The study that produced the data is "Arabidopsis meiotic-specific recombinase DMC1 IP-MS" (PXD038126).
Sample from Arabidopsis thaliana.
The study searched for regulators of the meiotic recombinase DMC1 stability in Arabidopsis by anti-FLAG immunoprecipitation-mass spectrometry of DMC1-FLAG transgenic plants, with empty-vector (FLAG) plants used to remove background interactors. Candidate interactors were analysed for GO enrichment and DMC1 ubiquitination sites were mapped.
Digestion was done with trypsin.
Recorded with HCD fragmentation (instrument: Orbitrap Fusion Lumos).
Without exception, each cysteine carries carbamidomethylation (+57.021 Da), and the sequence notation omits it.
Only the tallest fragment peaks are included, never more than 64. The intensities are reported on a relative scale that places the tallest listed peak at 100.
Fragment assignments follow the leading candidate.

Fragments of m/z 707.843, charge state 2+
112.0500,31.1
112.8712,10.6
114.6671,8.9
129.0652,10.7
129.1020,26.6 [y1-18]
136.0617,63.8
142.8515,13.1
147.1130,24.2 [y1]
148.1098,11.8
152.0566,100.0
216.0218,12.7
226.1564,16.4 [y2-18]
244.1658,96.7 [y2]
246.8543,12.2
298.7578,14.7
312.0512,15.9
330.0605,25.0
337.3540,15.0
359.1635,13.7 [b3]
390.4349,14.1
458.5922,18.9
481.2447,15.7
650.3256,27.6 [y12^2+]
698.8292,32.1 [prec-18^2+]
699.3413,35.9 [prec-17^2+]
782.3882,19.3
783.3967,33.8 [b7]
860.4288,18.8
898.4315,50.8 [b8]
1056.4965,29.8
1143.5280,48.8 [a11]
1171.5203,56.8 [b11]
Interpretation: DRSPVLDDEGSPK - almost certain, 99%
Modified residues: none; Calculated monoisotopic mass: 1413.6736 Da; Share of listed intensity explained: 50%; Cleavages seen: 6 of 12; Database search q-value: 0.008; Residues the ladder does not order: R2-S3, P4-D7, E9-S11